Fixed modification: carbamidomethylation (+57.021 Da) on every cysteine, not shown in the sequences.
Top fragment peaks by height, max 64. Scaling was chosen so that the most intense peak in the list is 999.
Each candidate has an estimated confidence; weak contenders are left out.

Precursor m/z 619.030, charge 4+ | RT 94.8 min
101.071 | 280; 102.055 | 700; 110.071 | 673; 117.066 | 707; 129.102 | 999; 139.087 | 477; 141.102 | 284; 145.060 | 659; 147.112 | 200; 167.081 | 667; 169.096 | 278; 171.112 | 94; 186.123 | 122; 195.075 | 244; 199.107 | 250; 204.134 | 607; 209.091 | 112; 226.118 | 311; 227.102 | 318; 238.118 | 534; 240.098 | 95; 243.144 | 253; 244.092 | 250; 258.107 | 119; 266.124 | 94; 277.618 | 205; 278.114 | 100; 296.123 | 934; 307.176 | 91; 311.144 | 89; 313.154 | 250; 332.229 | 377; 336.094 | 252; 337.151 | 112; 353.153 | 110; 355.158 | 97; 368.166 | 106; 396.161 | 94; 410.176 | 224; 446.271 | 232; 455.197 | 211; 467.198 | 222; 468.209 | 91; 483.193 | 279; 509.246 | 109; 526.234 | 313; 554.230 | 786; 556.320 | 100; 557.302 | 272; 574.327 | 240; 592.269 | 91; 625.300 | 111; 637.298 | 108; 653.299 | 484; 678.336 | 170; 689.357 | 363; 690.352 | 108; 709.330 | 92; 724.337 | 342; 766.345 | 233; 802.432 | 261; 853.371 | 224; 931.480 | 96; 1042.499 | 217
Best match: SGGSGHAVAEPAS(ph)PEQELDQNKGK
Certainty: confident
Modifications: phosphorylation on S13; Molecular formula: C98H158N31O42P; Bond coverage: 14 of 23; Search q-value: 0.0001; From protein: Proliferation marker protein Ki-67 (MKI67, P46013); Order taken from the database: S1-G2, G3-H6, P11-Q16
Peak assignments:
y1-H2O+	129.102
b7+	554.230
a2+	117.066
E immonium	102.055
H immonium	110.071
b2+	145.060
y2+	204.134
b8+	653.299
y3+	332.229
y6+	689.357
b9+	724.337
a7+	526.234
Q immonium	101.071
b6+	483.193
y5-NH3+	557.302
y7+	802.432
internal-PAS(ph)	336.094
y5+	574.327
y4+	446.271
b10+	853.371
a6+	455.197
b7++	277.618
y1+	147.112
y2-H2O+	186.123
internal-PEQ-H2O	337.151
a8+	625.300
internal-SGHA	353.153
internal-PEQ	355.158
y8+	931.480
internal-GHA	266.124

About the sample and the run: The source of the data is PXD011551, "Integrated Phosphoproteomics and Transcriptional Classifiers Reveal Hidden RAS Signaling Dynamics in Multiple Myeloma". Organism(s): Homo sapiens. Phosphoproteomics of human multiple myeloma cell lines to study RAS-related signaling. Here two lines, MM.1S and AMO-1, are profiled in three biological replicates each, label-free. Cells lysed in guanidine HCl, trypsin digested, desalted on C18, phosphopeptides enriched by Fe3+-IMAC; nanoLC 3.5 h gradient on C18, Q Exactive Plus, data-dependent HCD, label-free. Conditions of this sample: health: multiple myeloma; strain: MM.1S; extract: phosphopeptide enrichment (Fe3+-IMAC). Peptides were generated by digestion with trypsin. Acquired on Q Exactive Plus with HCD.